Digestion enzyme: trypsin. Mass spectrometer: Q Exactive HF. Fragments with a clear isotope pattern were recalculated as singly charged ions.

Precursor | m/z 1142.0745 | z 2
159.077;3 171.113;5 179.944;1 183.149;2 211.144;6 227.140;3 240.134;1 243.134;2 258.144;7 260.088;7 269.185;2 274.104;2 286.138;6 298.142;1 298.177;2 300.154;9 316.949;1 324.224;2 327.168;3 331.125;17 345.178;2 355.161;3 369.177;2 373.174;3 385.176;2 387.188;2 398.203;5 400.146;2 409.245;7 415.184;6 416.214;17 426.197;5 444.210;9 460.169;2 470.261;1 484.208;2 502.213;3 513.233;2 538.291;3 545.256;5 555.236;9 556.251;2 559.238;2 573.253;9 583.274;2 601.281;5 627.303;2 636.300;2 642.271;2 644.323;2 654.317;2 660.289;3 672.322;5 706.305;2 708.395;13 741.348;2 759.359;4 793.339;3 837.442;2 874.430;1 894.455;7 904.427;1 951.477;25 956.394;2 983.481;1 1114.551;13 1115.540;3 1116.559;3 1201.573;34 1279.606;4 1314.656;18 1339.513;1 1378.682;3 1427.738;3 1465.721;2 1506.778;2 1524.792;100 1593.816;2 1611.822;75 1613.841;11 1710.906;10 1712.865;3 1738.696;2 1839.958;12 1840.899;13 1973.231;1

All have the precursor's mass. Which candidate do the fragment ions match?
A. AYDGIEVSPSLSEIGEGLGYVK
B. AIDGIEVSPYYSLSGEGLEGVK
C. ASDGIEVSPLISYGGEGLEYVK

Candidate C, ASDGIEVSPLISYGGEGLEYVK. The b and y ion matches total 1 for A, 3 for B and 22 for C.

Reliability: almost certain
Fragment ions:
| m/z | ion |
|---|---|
| 1524.792 | y14+ |
| 1611.822 | y15+ |
| 1201.573 | y11+ |
| 951.477 | y9+ |
| 1314.656 | y12+ |
| 331.125 | b4+ |
| 416.214 | a5+ |
| 1114.551 | y10+ |
| 708.395 | y6+ |
| 1839.958 | y17+ |
| 1710.906 | y16+ |
| 573.253 | b6+ |
| 300.154 | internal GIE |
| 444.210 | b5+ |
| 555.236 | b6-H2O+ |
| 894.455 | y8+ |
| 260.088 | internal SDG |
| 409.245 | y3+ |
| 415.184 | internal DGIE |
| 211.144 | internal PL |
| 286.138 | internal DGI |
| 426.197 | b5-H2O+ |
| 545.256 | a6+ |
| 672.322 | b7+ |
| 601.281 | y11++ |
| 171.113 | internal GI |
| 759.359 | b8+ |
| 538.291 | y4+ |
| 373.174 | internal SDGI |
| 1427.738 | y13+ |
| 159.077 | b2+ |
| 654.317 | b7-H2O+ |
| 298.177 | internal SPL |
| 644.323 | a7+ |
| 837.442 | y7+ |
| 1506.778 | y14-H2O+ |
| 1593.816 | y15-H2O+ |
| 741.348 | b8-H2O+ |
| 274.104 | b3+ |
| 243.134 | internal IE |
| 183.149 | internal PL-CO |